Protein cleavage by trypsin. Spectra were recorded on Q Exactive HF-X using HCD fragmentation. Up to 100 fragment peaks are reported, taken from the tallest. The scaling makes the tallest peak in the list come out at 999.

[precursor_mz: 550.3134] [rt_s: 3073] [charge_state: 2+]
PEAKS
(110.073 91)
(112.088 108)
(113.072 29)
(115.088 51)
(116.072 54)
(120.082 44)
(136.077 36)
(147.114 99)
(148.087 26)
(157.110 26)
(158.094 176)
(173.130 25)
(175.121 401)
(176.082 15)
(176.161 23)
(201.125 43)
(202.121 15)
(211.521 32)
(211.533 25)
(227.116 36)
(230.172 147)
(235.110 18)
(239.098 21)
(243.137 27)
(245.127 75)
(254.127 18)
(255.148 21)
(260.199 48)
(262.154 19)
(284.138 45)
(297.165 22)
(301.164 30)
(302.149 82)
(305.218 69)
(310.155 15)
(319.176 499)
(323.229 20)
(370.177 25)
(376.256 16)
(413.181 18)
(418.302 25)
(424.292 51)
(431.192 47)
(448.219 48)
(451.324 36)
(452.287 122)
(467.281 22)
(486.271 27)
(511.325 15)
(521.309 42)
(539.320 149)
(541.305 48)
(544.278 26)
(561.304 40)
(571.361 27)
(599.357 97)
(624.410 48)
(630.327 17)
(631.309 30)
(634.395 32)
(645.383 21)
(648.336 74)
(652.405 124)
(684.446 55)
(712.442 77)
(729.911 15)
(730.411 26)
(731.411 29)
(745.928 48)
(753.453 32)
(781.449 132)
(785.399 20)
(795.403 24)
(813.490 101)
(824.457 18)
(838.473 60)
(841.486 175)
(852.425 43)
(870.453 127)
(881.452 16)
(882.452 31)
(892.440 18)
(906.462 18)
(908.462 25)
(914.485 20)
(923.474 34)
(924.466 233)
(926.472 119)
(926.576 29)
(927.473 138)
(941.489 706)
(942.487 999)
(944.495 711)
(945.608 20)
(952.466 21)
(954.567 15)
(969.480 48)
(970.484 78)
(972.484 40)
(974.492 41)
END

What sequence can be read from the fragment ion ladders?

For the precursor at m/z 550.3134 in charge state 2+, the neutral mass is 1098.612 Da.

y ladder (C-terminus first), start = water + proton (19.018):
y1 175.121: +156.103 = R
y2 262.154: +87.033 = S
y3 319.176: +57.022 = G
y4 448.219: +129.043 = E
y5 561.304: +113.085 = L/I
y6 648.336: +87.032 = S
How far from the last y ion to MH+? 451.28 = F with the terminal +304.21

Starting from a proton (1.007), the b series reads from the N-terminus:
b1 452.287: +451.280 = F with the terminal +304.21
b2 539.320: +87.033 = S
b3 652.405: +113.085 = L/I
b4 781.449: +129.044 = E
b5 838.473: +57.024 = G
Spacing between the final b ion and MH+ minus water: 243.14 = tentatively R + S, order unknown

(+304.21)-FSLEGSR, calculated mass 1098.599 Da, is the peptide that was matched. The mass differences alone cannot distinguish L from I.

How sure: 0.99
Fragment assignments: 319.176 y3, 175.121 y1, 158.094 y1-NH3, 539.320 b2, 781.449 b4, 652.405 b3, 452.287 b1, 112.088 imm(R-NH3), 302.149 y3-NH3, 245.127 y2-NH3, 648.336 y6, 305.218 cleaved tag, 838.473 b5, 424.292 a1, 448.219 y4, 541.305 precursor-H2O^2+, 624.410 a3, 431.192 y4-NH3, 120.082 imm(F), 521.309 b2-H2O, 561.304 y5, 634.395 b3-H2O, 753.453 a4, 301.164 y3-H2O, 631.309 y6-NH3, 544.278 y5-NH3, 157.110 y1-H2O, 262.154 y2, 630.327 y6-H2O, 511.325 a2